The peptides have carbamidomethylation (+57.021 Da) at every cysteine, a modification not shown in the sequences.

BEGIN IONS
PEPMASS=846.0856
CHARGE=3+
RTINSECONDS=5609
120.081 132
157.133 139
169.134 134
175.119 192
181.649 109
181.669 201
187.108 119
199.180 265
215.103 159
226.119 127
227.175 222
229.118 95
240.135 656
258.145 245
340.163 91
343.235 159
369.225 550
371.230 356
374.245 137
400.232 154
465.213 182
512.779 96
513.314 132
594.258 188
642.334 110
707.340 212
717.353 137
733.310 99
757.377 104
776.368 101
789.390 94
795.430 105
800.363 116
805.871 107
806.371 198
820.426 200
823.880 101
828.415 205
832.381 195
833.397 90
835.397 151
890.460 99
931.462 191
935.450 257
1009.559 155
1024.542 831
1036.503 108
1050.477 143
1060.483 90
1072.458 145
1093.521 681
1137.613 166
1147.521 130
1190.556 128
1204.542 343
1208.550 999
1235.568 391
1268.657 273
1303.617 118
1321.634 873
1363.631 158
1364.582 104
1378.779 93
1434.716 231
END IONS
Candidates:
1. AEDTSGATPQNPVMLPVAEDIPAGR - high, 90%
Modifications: none; Elemental formula: C107H174N30O39S; Cleavages seen: 10 of 24; Neutral mass: 2535.235 Da; Order not shown by the fragments: A1-T8, P9-N11, P12-V13, P16-V17, E19-D20, P22-G24
Fragment assignments:
y1: 175.119
y4: 400.232
y5: 513.314
y7: 757.377
y8: 828.415
y10: 1024.542
y10 2+: 512.779
y11: 1137.613
y12: 1268.657
b8: 733.310
b11: 1072.458

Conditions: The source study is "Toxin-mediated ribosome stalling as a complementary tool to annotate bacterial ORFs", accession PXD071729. Derived from Mycobacterium tuberculosis H37Rv. Protease used: trypsin. Tandem mass spectra were obtained on Orbitrap Eclipse.